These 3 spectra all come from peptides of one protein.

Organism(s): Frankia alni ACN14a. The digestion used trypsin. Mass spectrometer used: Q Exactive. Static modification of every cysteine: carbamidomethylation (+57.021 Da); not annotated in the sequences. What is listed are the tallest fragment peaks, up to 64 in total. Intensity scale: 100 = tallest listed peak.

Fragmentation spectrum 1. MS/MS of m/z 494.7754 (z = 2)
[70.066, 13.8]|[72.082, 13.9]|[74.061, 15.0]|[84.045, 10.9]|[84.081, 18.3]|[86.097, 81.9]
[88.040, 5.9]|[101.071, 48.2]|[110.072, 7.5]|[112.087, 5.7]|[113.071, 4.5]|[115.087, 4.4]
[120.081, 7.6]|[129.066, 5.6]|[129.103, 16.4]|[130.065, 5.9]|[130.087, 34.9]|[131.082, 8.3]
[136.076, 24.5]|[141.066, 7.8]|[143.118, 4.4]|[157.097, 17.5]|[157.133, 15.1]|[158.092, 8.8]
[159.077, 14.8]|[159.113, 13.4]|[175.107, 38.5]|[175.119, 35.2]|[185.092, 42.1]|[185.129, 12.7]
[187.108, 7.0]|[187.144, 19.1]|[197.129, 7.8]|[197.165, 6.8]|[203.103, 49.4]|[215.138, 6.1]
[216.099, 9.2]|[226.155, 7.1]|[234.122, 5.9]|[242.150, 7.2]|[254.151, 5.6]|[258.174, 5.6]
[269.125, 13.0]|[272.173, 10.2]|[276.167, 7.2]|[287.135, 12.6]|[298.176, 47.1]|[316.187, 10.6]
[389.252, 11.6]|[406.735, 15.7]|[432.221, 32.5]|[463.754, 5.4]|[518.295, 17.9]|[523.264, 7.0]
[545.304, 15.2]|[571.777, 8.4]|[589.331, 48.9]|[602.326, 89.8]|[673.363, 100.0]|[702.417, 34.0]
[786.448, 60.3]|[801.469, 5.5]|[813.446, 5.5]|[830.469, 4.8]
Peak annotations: 175.119 (y1), 432.221 (y4), 545.304 (y5), 602.326 (y6), 673.363 (y7), 786.448 (y8), 203.103 (b2), 316.187 (b3), 158.092 (y1-17), 287.135 (y2-17), 185.092 (b2-18), 298.176 (b3-18), 74.061 (a1), 175.107 (a2), 101.071 (int AG-28), 129.066 (int AG), 157.133 (int LA-28), 185.129 (int LA), 187.144 (int TL-28), 197.129 (int TL-18), 215.138 (int TL), 242.150 (int LAG), 84.045 (immonium E-18), 86.097 (immonium L/I), 112.087 (immonium R-17)
Candidates, best first:
* TTLAGLGAER: 0.99

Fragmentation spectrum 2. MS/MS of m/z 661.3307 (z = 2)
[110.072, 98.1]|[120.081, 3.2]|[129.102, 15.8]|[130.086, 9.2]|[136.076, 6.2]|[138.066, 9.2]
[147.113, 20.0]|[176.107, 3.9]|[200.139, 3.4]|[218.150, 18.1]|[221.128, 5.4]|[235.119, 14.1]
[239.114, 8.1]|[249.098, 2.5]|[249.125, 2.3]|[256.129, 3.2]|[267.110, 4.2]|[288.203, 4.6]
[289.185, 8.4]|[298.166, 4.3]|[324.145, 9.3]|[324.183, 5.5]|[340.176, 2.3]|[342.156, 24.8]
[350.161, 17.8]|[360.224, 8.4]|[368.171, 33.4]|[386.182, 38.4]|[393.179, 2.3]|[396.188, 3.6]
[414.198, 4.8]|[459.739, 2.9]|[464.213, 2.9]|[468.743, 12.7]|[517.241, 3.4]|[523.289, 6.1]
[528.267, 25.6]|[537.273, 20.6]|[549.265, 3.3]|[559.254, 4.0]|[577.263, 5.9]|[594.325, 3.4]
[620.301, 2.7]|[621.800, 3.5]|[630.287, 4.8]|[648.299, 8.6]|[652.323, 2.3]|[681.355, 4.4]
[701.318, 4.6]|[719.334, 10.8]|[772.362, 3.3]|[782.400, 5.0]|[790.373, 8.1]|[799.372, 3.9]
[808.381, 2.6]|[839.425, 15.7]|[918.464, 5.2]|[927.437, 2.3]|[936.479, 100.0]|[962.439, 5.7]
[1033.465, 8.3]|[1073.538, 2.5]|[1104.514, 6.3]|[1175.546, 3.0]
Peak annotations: 147.113 (y1), 218.150 (y2), 289.185 (y3), 360.224 (y4), 523.289 (y5), 594.325 (y6), 681.355 (y7), 782.400 (y8), 839.425 (y9), 936.479 (y10), 468.743 (y10^2+), 1073.538 (y11), 537.273 (y11^2+), 249.125 (b2), 386.182 (b3), 799.372 (b8), 962.439 (b9), 1033.465 (b10), 517.241 (b10^2+), 1104.514 (b11), 1175.546 (b12), 129.102 (y1-18), 130.086 (y1-17), 200.139 (y2-18), 918.464 (y10-18), 459.739 (y10-18^2+), 528.267 (y11-18^2+), 368.171 (b3-18), 221.128 (a2), 652.323 (precursor-18^2+), 235.119 (int HP), 239.114 (int TH), 256.129 (int PGT), 393.179 (int SAYA), 414.198 (int PGTSA), 577.263 (int PGTSAY), 110.072 (immonium H), 120.081 (immonium F), 136.076 (immonium Y)
Candidates, best first:
* FTHPGTSAYAAAK: 0.99

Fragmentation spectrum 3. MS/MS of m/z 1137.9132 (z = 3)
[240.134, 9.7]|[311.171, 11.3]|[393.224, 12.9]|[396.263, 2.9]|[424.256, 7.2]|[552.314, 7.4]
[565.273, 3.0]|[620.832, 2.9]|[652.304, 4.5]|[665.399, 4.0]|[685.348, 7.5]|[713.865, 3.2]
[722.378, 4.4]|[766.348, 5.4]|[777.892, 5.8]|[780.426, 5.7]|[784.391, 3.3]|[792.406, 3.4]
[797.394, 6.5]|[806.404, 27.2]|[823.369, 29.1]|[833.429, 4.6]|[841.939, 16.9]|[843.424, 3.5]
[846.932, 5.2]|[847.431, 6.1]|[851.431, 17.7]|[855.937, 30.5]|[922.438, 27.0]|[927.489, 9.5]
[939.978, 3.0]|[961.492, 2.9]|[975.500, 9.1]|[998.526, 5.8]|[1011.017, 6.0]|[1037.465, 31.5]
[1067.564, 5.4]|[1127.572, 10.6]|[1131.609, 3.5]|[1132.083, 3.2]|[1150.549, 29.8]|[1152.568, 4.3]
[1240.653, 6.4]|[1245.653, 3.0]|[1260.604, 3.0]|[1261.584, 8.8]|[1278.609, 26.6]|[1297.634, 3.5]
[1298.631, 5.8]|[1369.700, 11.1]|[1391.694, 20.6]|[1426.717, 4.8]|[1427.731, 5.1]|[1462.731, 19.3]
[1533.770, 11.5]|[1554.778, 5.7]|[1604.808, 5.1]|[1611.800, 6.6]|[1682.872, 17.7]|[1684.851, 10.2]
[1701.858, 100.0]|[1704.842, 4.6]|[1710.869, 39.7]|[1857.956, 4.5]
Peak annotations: 393.224 (y3), 565.273 (y5), 652.304 (y6), 766.348 (y7), 823.369 (y8), 922.438 (y9), 1037.465 (y10), 1150.549 (y11), 1278.609 (y12), 1391.694 (y13), 1462.731 (y14), 1533.770 (y15), 1604.808 (y16), 1701.858 (y17), 851.431 (y17^2+), 1857.956 (y19), 927.489 (b8), 998.526 (b9), 1127.572 (b10), 1240.653 (b11), 620.832 (b11^2+), 1369.700 (b12), 685.348 (b12^2+), 1426.717 (b13), 713.865 (b13^2+), 1554.778 (b14), 777.892 (b14^2+), 1611.800 (b15), 806.404 (b15^2+), 1710.869 (b16), 855.937 (b16^2+), 939.978 (b18^2+), 975.500 (b19^2+), 1011.017 (b20^2+), 1067.564 (b21^2+), 1245.653 (b24^2+), 1260.604 (y12-18), 1261.584 (y12-17), 797.394 (b15-18^2+), 846.932 (b16-18^2+), 847.431 (b16-17^2+), 1682.872 (a16), 240.134 (int PAA), 311.171 (int PAAA), 424.256 (int PAAAL), 552.314 (int PAAALQ), 1427.731 (b13 iso1)
Candidates, best first:
* KDEADRLVAELEGQGVPAAALQLDVGNSGDFAR: 0.99

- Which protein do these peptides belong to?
  Dehydrogenase/oxidoreductase (FRAAL0541, Q0RT85).

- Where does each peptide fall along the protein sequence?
  KDEADRLVAELEGQGVPAAALQLDVGNSGDFAR (20-52), TTLAGLGAER (59-68), FTHPGTSAYAAAK (130-142).

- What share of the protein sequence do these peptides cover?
  56 of 233 residues covered (24%).